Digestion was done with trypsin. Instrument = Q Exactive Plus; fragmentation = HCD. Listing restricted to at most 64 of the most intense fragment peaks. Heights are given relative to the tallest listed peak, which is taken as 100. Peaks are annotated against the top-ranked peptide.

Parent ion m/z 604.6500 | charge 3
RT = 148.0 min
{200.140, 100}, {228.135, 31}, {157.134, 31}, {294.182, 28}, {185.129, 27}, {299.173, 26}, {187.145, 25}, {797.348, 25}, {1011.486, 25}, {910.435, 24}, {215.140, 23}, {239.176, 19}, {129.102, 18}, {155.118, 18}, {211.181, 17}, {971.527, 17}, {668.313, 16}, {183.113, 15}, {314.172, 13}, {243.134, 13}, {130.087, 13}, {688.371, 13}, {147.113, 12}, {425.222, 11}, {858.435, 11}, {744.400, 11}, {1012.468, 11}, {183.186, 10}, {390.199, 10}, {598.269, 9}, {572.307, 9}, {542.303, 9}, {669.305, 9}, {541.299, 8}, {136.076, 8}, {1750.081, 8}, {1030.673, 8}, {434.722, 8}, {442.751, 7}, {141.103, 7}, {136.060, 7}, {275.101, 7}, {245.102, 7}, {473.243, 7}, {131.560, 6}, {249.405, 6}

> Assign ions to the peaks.
- y1+, 147.11
- y2+, 294.18
- y3+, 425.22
- y5+, 668.31
- y6+, 797.35
- y7+, 910.44
- y8+, 1011.49
- b2+, 228.14
- b3+, 299.17
- b5+, 541.30
- b6+, 688.37
- y1-H2O+, 129.10
- y1-NH3+, 130.09
- a2+, 200.14
- internal-IA-CO, 157.13
- internal-IA, 185.13
- internal-LT-CO, 187.15
- internal-LT, 215.14
- internal-IE, 243.13
- internal-AIE, 314.17

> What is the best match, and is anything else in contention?
NIAIEFLTLENEMFK - very strong